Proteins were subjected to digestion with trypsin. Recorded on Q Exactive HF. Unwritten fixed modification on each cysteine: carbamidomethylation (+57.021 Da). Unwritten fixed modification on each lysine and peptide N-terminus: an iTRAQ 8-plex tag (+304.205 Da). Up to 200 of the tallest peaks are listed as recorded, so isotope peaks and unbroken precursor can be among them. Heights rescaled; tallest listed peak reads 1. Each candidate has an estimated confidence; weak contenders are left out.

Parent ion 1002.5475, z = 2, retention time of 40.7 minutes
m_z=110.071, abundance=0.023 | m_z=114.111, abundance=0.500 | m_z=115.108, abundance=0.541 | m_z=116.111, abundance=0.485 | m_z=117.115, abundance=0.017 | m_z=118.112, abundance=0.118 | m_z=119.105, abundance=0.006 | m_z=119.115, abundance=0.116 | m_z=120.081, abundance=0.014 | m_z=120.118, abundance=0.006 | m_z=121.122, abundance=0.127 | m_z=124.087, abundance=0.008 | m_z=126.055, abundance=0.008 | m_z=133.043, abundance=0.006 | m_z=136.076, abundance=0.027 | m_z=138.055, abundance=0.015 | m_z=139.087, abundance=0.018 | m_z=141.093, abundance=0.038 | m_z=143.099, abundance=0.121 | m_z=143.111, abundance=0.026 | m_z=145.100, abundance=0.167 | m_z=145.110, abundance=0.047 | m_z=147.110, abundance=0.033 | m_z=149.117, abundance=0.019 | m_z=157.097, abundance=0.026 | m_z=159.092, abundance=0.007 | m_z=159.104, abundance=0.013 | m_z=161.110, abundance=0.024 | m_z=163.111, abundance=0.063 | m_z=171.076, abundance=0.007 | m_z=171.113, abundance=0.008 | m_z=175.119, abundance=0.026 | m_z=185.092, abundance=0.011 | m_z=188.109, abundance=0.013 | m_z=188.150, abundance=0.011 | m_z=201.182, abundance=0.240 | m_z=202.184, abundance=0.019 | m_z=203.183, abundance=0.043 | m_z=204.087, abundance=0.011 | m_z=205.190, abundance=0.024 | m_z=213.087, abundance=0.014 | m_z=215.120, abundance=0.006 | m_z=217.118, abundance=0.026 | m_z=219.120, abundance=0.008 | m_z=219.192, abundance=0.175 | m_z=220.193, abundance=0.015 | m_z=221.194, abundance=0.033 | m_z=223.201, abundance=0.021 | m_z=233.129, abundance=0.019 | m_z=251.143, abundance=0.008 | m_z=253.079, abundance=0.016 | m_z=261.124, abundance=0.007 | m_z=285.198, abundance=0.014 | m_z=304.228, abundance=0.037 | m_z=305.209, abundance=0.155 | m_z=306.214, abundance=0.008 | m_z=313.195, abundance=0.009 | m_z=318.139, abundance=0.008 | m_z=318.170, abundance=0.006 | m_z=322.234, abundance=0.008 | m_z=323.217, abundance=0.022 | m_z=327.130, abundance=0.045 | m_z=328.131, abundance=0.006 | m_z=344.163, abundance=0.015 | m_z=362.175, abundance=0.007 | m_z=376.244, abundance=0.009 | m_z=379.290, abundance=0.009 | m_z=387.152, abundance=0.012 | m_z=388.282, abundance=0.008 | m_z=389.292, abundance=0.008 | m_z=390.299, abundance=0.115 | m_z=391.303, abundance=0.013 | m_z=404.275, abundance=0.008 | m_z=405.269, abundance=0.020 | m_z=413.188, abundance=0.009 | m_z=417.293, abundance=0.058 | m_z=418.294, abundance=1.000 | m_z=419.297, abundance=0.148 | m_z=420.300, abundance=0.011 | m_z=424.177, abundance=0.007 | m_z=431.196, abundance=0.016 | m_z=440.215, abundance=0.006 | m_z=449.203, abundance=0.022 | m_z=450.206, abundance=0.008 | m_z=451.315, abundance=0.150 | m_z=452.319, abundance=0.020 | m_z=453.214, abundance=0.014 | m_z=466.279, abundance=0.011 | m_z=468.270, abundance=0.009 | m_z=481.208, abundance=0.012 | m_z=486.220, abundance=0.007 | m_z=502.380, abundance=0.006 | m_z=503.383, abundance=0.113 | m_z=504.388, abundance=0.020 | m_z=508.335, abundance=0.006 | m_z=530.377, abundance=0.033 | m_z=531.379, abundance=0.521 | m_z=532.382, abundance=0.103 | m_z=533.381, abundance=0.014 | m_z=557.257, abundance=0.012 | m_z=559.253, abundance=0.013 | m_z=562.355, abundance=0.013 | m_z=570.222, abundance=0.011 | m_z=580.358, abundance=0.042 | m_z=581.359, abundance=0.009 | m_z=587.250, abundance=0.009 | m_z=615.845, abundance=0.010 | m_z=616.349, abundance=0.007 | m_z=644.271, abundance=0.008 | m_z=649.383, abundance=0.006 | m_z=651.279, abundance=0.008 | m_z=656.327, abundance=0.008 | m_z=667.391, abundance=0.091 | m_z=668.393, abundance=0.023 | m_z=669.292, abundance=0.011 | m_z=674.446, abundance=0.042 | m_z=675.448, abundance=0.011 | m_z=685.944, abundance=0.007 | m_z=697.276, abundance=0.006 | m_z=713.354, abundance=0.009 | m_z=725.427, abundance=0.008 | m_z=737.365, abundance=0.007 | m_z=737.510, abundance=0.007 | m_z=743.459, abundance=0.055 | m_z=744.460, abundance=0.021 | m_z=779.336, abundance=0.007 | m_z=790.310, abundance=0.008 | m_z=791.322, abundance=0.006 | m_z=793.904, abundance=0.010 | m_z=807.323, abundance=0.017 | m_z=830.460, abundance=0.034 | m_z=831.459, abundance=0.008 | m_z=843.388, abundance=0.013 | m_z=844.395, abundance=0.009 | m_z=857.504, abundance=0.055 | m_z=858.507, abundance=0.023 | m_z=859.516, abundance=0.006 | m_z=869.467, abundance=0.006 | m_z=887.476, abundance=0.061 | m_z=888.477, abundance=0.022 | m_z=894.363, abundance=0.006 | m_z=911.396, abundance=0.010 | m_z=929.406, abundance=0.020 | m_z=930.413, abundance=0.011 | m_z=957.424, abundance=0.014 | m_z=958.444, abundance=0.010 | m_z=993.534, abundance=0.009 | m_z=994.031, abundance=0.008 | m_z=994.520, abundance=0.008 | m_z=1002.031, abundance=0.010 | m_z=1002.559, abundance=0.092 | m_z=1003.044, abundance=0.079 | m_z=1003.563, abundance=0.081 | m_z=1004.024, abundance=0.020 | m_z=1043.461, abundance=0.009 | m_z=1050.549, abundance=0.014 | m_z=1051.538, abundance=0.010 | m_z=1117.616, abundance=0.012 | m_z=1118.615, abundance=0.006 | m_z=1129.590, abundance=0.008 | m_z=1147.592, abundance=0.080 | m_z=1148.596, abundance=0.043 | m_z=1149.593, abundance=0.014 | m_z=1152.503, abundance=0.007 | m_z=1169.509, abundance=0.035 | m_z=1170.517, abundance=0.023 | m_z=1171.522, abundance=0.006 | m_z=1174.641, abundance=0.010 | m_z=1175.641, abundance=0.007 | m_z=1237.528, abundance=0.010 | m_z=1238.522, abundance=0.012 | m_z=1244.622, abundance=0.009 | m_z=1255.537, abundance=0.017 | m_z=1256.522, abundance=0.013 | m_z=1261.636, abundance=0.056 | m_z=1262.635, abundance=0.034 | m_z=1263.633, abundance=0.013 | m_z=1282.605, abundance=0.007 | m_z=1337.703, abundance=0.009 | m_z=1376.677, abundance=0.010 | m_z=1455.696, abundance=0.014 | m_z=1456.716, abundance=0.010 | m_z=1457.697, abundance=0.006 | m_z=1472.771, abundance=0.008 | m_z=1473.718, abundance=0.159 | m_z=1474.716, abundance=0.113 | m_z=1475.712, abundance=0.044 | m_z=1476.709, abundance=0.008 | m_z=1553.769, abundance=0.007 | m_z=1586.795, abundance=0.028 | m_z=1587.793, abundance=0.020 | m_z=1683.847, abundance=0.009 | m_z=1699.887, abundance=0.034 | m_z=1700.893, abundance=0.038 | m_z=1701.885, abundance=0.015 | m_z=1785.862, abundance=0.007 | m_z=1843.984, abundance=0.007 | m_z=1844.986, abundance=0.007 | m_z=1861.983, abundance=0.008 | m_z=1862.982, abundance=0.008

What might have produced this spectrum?
LIPDNPYGYSEK
Confidence in the match: high

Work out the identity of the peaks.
[(114.111, "tag reporter"), (115.108, "tag reporter"), (116.111, "tag reporter"), (117.115, "tag reporter"), (118.112, "tag reporter"), (119.105, "tag reporter"), (119.115, "tag reporter"), (120.118, "tag reporter"), (121.122, "tag reporter"), (136.076, "immonium Y"), (185.092, "PD-28 internal"), (213.087, "PD internal"), (233.129, "PY-28 internal"), (261.124, "PY internal"), (327.130, "PDN internal"), (328.131, "PDN internal 13C"), (390.299, "a1"), (391.303, "a1 13C"), (418.294, "b1"), (419.297, "b1 13C"), (420.300, "b1 13C2"), (440.215, "IPDN internal"), (451.315, "y1"), (452.319, "y1 13C"), (481.208, "PYGY internal"), (503.383, "a2"), (504.388, "a2 13C"), (531.379, "b2"), (532.382, "b2 13C"), (533.381, "b2 13C2"), (562.355, "y2-18"), (580.358, "y2"), (581.359, "y2 13C"), (644.271, "PDNPYG internal"), (649.383, "y3-18"), (667.391, "y3"), (668.393, "y3 13C"), (737.365, "y10^2+"), (743.459, "b4"), (744.460, "b4 13C"), (793.904, "y11^2+"), (830.460, "y4"), (831.459, "y4 13C"), (857.504, "b5"), (858.507, "b5 13C"), (859.516, "b5 13C2"), (869.467, "y5-18"), (887.476, "y5"), (888.477, "y5 13C"), (993.534, "prec-18^2+"), (994.031, "prec-18^2+ 13C"), (1050.549, "y6"), (1117.616, "b7"), (1118.615, "b7 13C"), (1129.590, "y7-18"), (1147.592, "y7"), (1148.596, "y7 13C"), (1149.593, "y7 13C2"), (1174.641, "b8"), (1175.641, "b8 13C"), (1244.622, "y8-17"), (1261.636, "y8"), (1262.635, "y8 13C"), (1263.633, "y8 13C2"), (1337.703, "b9"), (1376.677, "y9"), (1455.696, "y10-18"), (1473.718, "y10"), (1474.716, "y10 13C"), (1475.712, "y10 13C2"), (1476.709, "y10 13C3"), (1553.769, "b11"), (1586.795, "y11"), (1587.793, "y11 13C")]

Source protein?
Fibronectin type-III domain-containing protein (C7M84_013953, A0A423SUM8), residues 1124 to 1135; it is shared, with other genes numbering 1.

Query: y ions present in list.
y1, y2, y3, y4, y5, y6, y7, y8, y9, y10 and y11.

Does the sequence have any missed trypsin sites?
No.

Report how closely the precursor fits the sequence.
Since the calculated m/z is 1002.5485, the error works out to -1.0 ppm.